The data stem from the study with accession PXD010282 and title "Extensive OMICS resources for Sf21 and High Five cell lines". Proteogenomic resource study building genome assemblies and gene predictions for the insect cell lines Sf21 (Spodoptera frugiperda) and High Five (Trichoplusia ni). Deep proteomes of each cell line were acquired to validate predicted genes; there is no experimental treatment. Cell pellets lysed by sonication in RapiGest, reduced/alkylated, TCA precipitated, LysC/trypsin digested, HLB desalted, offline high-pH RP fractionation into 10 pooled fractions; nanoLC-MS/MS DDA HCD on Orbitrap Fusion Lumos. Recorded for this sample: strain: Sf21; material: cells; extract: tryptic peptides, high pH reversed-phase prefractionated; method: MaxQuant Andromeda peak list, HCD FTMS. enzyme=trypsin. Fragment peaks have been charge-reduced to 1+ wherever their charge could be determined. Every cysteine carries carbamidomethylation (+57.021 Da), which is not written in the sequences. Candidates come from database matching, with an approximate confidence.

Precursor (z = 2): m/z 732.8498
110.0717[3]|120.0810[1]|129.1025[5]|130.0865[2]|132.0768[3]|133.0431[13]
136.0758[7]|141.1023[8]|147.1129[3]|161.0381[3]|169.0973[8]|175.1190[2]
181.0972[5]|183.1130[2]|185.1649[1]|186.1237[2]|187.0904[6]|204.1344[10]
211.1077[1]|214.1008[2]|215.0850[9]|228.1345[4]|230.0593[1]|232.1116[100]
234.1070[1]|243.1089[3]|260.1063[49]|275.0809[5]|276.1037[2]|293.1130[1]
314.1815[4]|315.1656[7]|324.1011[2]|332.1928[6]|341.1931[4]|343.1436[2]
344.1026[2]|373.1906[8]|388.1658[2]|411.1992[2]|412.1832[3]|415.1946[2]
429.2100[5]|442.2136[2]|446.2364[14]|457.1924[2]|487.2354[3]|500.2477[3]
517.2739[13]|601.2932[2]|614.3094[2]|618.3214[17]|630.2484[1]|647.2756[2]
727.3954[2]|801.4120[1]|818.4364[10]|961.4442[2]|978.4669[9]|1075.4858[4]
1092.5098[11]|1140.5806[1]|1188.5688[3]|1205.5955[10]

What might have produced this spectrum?
CVLNCSLTANQGK (0.99)

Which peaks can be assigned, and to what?
y1-H2O = 129.1025, y1-NH3 = 130.0865, a1 = 133.0431, y1 = 147.1129, y2-H2O = 186.1237, y2 = 204.1344, LN internal = 228.1345, a2 = 232.1116, NQ internal = 243.1089, b2 = 260.1063, NC internal = 275.0809, y3-H2O = 314.1815, y3-NH3 = 315.1656, y3 = 332.1928, b3 = 373.1906, LNC internal = 388.1658, TANQ internal = 415.1946, y4-NH3 = 429.2100, y4 = 446.2364, b4 = 487.2354, y5-NH3 = 500.2477, y5 = 517.2739, y6-NH3 = 601.2932, y6 = 618.3214, y8-NH3 = 801.4120, y8 = 818.4364, y9-NH3 = 961.4442, y9 = 978.4669, y10-NH3 = 1075.4858, y10 = 1092.5098, y11-NH3 = 1188.5688, y11 = 1205.5955

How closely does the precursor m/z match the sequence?
Theoretical m/z 732.8503; mass error -0.7 ppm.

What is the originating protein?
AP-3 complex subunit mu-1 (LOC118262264, A0A2H1W3L6, Spodoptera frugiperda), residues 315 to 327 (shared; other genes: 2).

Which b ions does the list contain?
b2, b3 and b4.

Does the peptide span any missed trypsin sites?
None.